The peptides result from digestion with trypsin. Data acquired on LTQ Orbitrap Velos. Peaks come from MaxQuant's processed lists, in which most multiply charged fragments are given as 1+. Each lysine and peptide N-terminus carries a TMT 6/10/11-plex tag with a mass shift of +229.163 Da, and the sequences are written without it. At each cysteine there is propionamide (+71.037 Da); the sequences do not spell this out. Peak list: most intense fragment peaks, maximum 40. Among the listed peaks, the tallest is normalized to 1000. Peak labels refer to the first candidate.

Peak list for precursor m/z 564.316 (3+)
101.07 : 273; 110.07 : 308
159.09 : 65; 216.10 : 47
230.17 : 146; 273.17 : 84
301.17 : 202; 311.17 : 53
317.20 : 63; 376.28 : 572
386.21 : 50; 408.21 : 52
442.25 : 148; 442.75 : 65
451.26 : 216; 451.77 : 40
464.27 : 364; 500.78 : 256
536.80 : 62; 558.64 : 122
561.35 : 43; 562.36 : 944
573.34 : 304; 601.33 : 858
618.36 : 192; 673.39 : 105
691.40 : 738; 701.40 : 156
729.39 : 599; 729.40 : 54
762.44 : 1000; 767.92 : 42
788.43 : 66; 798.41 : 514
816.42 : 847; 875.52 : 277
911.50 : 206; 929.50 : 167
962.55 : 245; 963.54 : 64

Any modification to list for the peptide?
No.

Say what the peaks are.
mz,ion
101.07,Q immonium
110.07,H immonium
159.09,W immonium
230.17,intact tag
273.17,y2-NH3²⁺
301.17,b3²⁺
317.20,b1
376.28,y1
464.27,b2
500.78,b7²⁺
536.80,y7-H2O²⁺
558.64,precursor-NH3³⁺
562.36,y2
573.34,a3
601.33,b3
673.39,y3-H2O
691.40,y3
701.40,a4
729.39,b4
762.44,y4
788.43,a5
798.41,b5-H2O
816.42,b5
875.52,y5
911.50,b6-H2O
929.50,b6
962.55,y6

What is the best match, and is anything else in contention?
SFHQSLAEWK [confident]

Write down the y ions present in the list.
y1, y2, y3, y4, y5 and y6.